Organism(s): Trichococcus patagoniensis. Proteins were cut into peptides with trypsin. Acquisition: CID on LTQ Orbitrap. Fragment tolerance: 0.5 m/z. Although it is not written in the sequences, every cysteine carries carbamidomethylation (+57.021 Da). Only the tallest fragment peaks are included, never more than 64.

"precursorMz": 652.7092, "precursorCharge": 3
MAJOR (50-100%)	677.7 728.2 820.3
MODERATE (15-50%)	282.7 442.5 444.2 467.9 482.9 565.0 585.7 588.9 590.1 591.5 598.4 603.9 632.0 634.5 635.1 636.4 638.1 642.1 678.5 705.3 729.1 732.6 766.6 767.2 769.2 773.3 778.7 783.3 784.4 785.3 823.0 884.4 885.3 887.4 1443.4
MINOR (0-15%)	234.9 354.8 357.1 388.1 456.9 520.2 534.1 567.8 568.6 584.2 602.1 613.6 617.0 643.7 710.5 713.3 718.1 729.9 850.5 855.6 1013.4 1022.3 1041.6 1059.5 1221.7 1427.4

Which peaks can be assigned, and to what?
728.2 y13^2+, 820.3 y15^2+, 677.7 y12^2+, 884.4 y16^2+, 785.3 y14^2+, 598.4 y5-H2O, 585.7 y10^2+, 713.3 y6, 613.6 b12-H2O^2+, 584.2 b6-H2O or y16-H2O^3+, 388.1 b4

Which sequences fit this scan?
  STQAITALMNIVPEIAKR 99%

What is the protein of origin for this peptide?
Cd2+/Zn2+-exporting ATPase (C8U37_105125, A0A2T5IN32), residues 107 to 124.

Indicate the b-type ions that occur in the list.
b4.

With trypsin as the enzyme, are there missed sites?
The number of missed sites is 1: after K17.